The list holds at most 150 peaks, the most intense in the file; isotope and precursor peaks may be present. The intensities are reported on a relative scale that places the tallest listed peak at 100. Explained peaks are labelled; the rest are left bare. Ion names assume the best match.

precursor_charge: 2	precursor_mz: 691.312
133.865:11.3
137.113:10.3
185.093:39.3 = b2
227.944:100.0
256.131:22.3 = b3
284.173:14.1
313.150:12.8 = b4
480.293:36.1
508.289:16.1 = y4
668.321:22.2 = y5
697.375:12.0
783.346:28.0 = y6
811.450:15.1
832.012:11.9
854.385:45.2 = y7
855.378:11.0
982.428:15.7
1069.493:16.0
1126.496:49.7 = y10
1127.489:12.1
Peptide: [+42.0106]-AAAGSQADC[+57.0215]GYIR (99%)
Modified residues: acetylation on the N-terminus and carbamidomethylation on C9; Formula: C56H88N18O21S; Bonds covered: 7 of 12; Species: Heterocephalus glaber; Order taken from the database: A1-A2, S5-Q6, G10-R13

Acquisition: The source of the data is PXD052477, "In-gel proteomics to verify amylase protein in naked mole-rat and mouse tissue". Organisms in this study: Mus musculus and Heterocephalus glaber. Protein cleavage by trypsin. Run on Orbitrap Exploris 480, fragmented with HCD.